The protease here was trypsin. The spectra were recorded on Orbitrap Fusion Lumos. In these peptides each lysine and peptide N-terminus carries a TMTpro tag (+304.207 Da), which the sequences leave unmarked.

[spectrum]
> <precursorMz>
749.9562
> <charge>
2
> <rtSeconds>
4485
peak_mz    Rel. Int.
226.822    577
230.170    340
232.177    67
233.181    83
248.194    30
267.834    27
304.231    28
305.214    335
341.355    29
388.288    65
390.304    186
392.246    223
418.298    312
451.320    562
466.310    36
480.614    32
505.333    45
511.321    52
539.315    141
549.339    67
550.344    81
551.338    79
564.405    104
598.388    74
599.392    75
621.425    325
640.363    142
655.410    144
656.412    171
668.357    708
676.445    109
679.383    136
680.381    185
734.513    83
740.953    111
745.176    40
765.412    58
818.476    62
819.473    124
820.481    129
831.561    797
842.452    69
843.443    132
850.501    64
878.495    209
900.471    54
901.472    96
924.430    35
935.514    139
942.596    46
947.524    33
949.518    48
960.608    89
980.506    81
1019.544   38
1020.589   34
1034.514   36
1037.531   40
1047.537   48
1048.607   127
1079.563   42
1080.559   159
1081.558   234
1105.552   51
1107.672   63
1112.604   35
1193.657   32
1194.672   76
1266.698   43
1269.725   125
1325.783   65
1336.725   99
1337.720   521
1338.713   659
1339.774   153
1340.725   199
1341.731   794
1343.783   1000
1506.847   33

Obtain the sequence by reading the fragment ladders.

The precursor appears at m/z 749.9562 with charge 2+; its neutral mass is 1497.898 Da.

The y ions, taken from the C-terminus, build up from water plus a proton (19.018):
y1 451.320: +432.302 = K(+304.21)
y2 564.405: +113.085 = L/I
y3 621.425: +57.020 = G
y4 734.513: +113.088 = L/I
y5 831.561: +97.048 = P
y6 960.608: +129.047 = E
y7 1107.672: +147.064 = F
The gap from the last y ion to the whole peptide (MH+) is 391.23, which corresponds to S with the terminal +304.21

From a start of one proton (1.007), the b ions read from the N-terminal end:
b1 392.246: +391.239 = S with the terminal +304.21
b2 539.315: +147.069 = F
b3 668.357: +129.042 = E
b4 765.412: +97.055 = P
b5 878.495: +113.083 = L/I
b6 935.514: +57.019 = G
b7 1048.607: +113.093 = L/I
Going from the last b ion to the whole peptide (MH+ minus water): 432.29 = K(+304.21)

We match the spectrum to SFEPLGLK, calculated mass 1497.905 Da. The steps do not tell L from I, so the letters chosen there are not shown by the ladders.

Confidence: confident, 99%
Interpreted peaks:
- 451.320: y(1)+
- 564.405: y(2)+
- 621.425: y(3)+
- 734.513: y(4)+
- 831.561: y(5)+
- 960.608: y(6)+
- 1107.672: y(7)+
- 392.246: b(1)+
- 539.315: b(2)+
- 668.357: b(3)+
- 765.412: b(4)+
- 878.495: b(5)+
- 935.514: b(6)+
- 1048.607: b(7)+
- 942.596: y(6)-H2O+
- 511.321: a(2)+
- 640.363: a(3)+
- 850.501: a(5)+
- 740.953: p-H2O++
- 305.214: intact tag